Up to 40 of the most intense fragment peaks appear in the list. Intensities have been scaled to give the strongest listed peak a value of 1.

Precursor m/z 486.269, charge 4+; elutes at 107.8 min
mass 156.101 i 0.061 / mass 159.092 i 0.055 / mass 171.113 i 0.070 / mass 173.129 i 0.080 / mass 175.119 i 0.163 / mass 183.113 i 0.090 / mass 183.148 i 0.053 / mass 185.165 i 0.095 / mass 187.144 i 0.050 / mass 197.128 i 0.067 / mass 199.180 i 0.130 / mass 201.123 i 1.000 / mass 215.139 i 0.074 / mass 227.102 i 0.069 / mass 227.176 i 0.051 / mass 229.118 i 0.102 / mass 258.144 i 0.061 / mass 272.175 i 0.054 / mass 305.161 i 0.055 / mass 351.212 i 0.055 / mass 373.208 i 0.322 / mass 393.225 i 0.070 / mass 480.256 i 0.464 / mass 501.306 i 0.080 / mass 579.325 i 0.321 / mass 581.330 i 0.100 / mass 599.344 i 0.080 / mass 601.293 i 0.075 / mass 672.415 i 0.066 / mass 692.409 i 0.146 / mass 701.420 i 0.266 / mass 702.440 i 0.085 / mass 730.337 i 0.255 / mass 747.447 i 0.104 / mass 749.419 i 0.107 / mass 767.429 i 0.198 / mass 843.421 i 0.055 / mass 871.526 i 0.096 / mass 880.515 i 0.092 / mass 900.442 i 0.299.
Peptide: DLSDRLEELGISLKPEK
Confidence: 90%
Modifications: none; Backbone bonds with an ion: 6 of 16; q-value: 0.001; Protein match: DUF6471 domain-containing protein (Rmet_5461, Q1LC06); Position in protein: 96-112
Assignments: y3 +PEK (373.208), y4 +K (501.306), y6 +SL (701.420), y6^2 (351.212), y7^3 +I (272.175), y8 +G (871.526), b2 +DL (229.118), y2-H2O (258.144), y13-H2O^2 (747.447), a2 (201.123)
Further peaks fit a co-eluting peptide: ELKLDPALVSAFR (3+), giving y1 (175.119), y3 (393.225), y4 (480.256), y5 (579.325), b5 (599.344), y6 (692.409), b7 (767.429), b8 (880.515)

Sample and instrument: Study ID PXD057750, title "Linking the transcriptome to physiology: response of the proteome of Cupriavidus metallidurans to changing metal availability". Organism: Cupriavidus metallidurans CH34. Sample conditions: medium: Tris-buffered mineral salt medium with sodium gluconate. For digestion, trypsin was used. The fragmentation method was HCD, and the measurements were made on Orbitrap Exploris 480.